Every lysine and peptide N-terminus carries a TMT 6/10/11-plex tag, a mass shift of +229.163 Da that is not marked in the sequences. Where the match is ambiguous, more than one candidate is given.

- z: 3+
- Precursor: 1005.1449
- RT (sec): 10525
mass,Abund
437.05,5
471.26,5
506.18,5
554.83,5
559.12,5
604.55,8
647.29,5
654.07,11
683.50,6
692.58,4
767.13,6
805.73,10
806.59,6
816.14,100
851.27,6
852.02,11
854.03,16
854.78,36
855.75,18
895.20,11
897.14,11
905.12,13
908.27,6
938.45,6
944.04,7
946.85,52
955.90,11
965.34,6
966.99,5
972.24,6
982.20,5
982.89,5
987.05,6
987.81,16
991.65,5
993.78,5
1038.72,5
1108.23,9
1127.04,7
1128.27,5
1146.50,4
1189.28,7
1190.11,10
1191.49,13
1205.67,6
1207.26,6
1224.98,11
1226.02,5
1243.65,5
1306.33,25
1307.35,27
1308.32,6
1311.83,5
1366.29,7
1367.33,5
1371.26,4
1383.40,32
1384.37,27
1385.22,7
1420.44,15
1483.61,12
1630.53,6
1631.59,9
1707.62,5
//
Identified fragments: 816.14 (y14++); 854.78 (b14++); 1383.40 (b11); 1384.37 (b11 13C); 1306.33 (y11); 987.81 (y18++); 1420.44 (b24++); 1191.49 (y10-H2O); 654.07 (y11++); 895.20 (y16++); 805.73 (b14-H3PO4++); 1108.23 (y9); 908.27 (y7); 1207.26 (b9-H2O); 767.13 (y13++); 1630.53 (y14); 1707.62 (b14); 982.20 (b6); 437.05 (y3); 559.12 (b3-H3PO4); 1371.26 (b24-H3PO4++)
First choice: YPS(ph)PPMGSVSAPNLPTAEDNLEYVR
Certainty: 0.80
Alternatives: Y(ph)PSPPMGSVSAPNLPTAEDNLEYVR (0.10)
Protein match: Crk-like protein (CRKL, P46109)
Residues: 105-129

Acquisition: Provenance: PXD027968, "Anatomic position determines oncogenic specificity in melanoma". The biological material was derived from Homo sapiens. Conditions of this sample: strain: WM3918; material: melanoma cells; genotype: CRKL overexpression; extract: anti-V5 immunoprecipitation; multiplexed groups: V5-tagged CRKL bait (6 replicates) and untagged CRKL control (5 replicates). The sample was digested using trypsin. These are CID spectra acquired on Orbitrap Fusion Lumos. The fragment scans are low resolution (about ±0.5 m/z).